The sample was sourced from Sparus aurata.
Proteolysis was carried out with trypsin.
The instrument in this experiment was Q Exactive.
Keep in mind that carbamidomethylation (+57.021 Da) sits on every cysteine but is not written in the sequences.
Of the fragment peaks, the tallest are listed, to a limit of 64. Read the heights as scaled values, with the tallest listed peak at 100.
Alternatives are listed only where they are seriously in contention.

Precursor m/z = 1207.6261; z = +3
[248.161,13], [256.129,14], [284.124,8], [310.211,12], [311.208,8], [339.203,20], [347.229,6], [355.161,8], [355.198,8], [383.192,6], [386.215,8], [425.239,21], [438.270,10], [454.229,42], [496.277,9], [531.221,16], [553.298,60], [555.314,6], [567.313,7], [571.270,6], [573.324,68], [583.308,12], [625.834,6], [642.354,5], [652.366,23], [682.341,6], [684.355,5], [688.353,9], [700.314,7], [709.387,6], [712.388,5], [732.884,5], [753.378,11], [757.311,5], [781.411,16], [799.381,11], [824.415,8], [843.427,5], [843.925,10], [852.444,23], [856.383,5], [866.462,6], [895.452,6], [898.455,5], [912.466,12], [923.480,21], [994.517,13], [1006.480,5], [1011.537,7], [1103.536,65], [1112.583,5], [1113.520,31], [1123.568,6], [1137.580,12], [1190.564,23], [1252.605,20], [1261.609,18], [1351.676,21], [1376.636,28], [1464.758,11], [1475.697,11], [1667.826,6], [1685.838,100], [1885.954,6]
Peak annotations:
248.161  y2
347.229  y3
573.324  y5
688.353  y6
1006.480  y9
1103.536  y10
1190.564  y11
1261.609  y12
1376.636  y13
1475.697  y14
1685.838  y16
843.427  y16(2+)
1885.954  y18
383.192  b4
454.229  b5
553.298  b6
652.366  b7
781.411  b8
852.444  b9
923.480  b10
994.517  b11
1123.568  b12
1252.605  b13
1351.676  b14
1464.758  b15
555.314  y5-H2O
1667.826  y16-H2O
355.198  a4
256.129  int. ASP
284.124  int. DPA
310.211  int. VPL
339.203  int. PAAV
355.161  int. DPAA
425.239  int. PLVD
438.270  int. PAAVV
496.277  int. PLVDA
531.221  int. PGNFD
567.313  int. PAAVVE
583.308  int. PLVDAS
843.925  y16(2+) isotope
Putative peptide: VDPAAVVEAAAEEVLVTATVPLVDASPGNFDPEVTK
Reliability: firm
Monoisotopic mass: 3619.8509 Da; Precursor mass error: +1.5 ppm; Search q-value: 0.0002; From protein: Ribosome binding protein 1b (LOC115581698, A0A671V3Q8); Observed mass: 3619.856 Da